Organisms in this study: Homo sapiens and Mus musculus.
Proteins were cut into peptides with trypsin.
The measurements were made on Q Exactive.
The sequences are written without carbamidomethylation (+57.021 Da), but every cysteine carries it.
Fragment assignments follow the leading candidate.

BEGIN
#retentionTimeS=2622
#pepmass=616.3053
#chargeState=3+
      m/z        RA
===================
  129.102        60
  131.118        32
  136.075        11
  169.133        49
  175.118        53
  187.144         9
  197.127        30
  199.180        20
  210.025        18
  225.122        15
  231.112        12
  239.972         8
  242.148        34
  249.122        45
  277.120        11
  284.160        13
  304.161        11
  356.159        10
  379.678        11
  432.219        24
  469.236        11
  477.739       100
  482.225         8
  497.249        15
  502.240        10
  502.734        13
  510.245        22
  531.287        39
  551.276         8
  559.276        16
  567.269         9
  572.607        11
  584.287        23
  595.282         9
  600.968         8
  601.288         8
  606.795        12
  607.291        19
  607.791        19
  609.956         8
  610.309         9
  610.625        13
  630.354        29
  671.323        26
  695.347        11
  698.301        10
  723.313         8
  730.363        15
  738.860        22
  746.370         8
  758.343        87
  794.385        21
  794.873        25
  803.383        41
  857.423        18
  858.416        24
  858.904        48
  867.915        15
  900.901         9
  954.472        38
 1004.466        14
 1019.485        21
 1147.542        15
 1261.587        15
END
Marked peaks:
175.118: y1
225.122: b2-NH3
242.148: b2
304.161: y2
432.219: y3
510.245: y8^2
531.287: y4
610.309: parent-H2O^3
610.625: parent-NH3^3
630.354: y5
695.347: y11^2
738.860: y12^2
794.385: y13-H2O^2
794.873: y13-NH3^2
803.383: y13^2
858.416: y14-H2O^2
858.904: y14-NH3^2
1019.485: y8
1147.542: y9
1261.587: y10
Top candidate: IQESKNQCTQVVQER (99%)
Modifications: only the fixed ones | Chemical formula: C74H127N25O28S | Calculated mass: 1845.9003 Da | Precursor error: -3.4 ppm | Intensity explained: 35% | Bond coverage: 11 of 14 | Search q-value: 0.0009 | Measured neutral mass: 1845.894 Da | Order not shown by the fragments: I1-Q2, C8-Q10